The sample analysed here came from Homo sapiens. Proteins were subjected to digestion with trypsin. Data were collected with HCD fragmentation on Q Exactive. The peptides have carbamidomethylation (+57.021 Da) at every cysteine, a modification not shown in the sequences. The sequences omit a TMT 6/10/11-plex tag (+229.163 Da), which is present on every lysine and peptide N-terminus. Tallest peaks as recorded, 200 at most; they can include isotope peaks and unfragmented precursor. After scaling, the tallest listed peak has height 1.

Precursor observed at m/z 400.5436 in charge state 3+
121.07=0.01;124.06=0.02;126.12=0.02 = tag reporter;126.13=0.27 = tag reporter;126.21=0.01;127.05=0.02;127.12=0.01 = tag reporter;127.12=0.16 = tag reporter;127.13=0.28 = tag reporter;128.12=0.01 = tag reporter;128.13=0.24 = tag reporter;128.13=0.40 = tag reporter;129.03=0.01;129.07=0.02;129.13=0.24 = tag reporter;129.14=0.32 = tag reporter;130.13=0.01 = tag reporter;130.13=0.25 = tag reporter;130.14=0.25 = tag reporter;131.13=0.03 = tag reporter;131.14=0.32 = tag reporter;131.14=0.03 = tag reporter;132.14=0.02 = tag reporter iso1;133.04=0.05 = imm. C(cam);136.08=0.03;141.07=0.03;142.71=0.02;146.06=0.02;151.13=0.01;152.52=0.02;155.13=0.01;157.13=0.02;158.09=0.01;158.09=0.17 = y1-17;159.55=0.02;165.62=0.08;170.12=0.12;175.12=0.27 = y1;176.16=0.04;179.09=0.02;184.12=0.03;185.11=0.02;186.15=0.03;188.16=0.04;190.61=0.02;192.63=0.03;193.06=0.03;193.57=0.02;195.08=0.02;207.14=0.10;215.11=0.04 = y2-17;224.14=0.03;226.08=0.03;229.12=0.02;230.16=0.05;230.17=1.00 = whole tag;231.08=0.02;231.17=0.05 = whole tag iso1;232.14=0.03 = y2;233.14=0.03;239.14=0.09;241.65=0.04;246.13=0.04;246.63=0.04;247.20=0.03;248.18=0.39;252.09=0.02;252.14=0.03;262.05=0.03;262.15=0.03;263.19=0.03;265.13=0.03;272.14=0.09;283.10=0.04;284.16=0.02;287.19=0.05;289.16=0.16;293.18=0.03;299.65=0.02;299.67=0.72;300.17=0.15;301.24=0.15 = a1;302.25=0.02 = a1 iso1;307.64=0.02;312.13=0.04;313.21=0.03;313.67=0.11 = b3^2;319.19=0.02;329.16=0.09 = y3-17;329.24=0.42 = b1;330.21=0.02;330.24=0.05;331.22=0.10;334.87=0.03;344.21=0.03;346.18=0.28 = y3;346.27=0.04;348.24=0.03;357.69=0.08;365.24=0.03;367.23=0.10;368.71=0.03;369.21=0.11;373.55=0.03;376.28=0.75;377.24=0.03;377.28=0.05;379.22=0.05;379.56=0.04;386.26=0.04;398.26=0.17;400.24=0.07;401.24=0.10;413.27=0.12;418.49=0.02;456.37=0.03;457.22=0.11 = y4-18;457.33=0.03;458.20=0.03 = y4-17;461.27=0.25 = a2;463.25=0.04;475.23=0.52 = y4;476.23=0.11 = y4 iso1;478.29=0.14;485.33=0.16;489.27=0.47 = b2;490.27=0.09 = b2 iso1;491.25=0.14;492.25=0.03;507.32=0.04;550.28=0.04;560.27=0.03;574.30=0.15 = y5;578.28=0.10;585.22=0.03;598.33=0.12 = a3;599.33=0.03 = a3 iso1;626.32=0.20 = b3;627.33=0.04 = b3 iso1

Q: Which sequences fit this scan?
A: {"VCHVENGR": 0.99}

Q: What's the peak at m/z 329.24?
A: That's b1 at m/z 329.24, in other words the first residue (V), charge 1+.